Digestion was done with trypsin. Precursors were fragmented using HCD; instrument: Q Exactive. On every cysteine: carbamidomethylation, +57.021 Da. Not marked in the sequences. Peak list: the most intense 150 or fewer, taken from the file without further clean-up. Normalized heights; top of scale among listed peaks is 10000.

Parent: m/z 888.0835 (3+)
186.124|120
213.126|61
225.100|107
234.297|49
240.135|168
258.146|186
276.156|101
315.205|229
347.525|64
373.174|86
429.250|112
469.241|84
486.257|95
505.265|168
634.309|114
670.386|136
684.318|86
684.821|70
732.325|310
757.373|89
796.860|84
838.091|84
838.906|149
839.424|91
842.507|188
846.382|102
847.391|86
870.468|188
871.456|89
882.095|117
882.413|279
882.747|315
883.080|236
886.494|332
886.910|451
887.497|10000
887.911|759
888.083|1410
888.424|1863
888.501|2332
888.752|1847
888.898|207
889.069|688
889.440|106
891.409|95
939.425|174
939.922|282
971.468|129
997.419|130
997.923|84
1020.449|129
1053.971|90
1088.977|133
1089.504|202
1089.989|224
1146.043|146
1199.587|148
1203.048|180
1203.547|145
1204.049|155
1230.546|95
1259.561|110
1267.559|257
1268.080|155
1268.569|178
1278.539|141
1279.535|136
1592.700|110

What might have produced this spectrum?
KEDIAIN(+0.98)GEVEGKEEEEQETQEK (0.95)

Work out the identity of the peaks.
  186.124 int. GK
  240.135 b2-18
  258.146 b2
  276.156 y2
  373.174 b3
  486.257 b4
  505.265 y4
  634.309 y5
  670.386 b6
  732.325 y12(2+)
  757.373 b14(2+)
  796.860 y13(2+)
  846.382 y14(2+)
  882.095 precursor-18(3+)
  882.413 precursor-17(3+)
  882.747 precursor-17(3+) 13C
  883.080 precursor-17(3+) 13C2
  888.083 precursor(3+)
  888.424 precursor(3+) 13C
  888.752 precursor(3+) 13C2
  891.409 y7
  939.425 y16(2+)
  939.922 y16(2+) 13C
  971.468 b9
  1020.449 y8
  1088.977 y19(2+)
  1199.587 b11
  1203.048 y21(2+)
  1203.547 y21(2+) 13C
  1204.049 y21(2+) 13C2
  1267.559 y22(2+)
  1278.539 y10
  1279.535 y10 13C
  1592.700 y13

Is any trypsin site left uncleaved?
Missed sites: 2, after K1 and K13.

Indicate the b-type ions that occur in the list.
b2, b3, b4, b6, b9, b11 and b14.